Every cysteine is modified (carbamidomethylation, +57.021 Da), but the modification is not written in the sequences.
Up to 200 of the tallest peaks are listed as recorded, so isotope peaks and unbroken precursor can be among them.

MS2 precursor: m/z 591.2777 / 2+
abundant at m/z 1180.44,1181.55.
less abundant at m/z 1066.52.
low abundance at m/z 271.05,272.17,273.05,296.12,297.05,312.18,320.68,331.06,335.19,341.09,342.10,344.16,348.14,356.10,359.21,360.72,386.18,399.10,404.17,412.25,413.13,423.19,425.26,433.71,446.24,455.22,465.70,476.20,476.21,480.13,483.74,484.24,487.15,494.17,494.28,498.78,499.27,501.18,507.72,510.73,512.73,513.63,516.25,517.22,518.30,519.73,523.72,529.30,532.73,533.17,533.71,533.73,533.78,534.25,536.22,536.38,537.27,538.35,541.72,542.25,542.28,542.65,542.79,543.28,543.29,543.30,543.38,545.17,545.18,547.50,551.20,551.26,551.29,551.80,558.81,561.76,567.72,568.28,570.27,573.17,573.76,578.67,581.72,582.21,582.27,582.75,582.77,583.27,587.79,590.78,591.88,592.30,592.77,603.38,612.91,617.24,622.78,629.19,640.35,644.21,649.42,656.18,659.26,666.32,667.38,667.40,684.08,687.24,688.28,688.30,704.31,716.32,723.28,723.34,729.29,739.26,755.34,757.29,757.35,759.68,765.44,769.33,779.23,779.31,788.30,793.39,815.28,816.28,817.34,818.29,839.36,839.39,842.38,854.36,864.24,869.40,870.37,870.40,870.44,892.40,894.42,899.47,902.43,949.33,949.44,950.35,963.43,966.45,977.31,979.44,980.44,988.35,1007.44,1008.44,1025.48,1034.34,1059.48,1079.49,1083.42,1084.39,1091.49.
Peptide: DY[+79.9663]REIIHR [90%]
PTMs: phosphorylation on Y2 | Explained intensity: 51% | Backbone bonds with an ion: 7 of 7 | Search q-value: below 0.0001 | Organism: Homo sapiens | Measured neutral mass: 1180.541 Da | Residues the ladder does not order: none
Fragment assignments:
  312.18 y2
  425.26 y3
  538.35 y4
  667.40 y5
  412.25 y6++
  1066.52 y7
  644.21 b4
  757.29 b5
  870.37 b6
  1007.44 b7
  331.06 a2
  729.29 a5
  842.38 a6
  979.44 a7
  542.28 precursor-H3PO4++
  582.27 precursor-H2O++
  1181.55 precursor
  542.79 precursor-H3PO4++ iso1
  582.77 precursor-H2O++ iso1
  980.44 a7 iso1
  1008.44 b7 iso1

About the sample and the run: Sampled organism(s): Homo sapiens. Experimental condition: strain: HEK293T; material: cell lysate; extract: TiO2 phosphopeptide enrichment. The protease used was trypsin.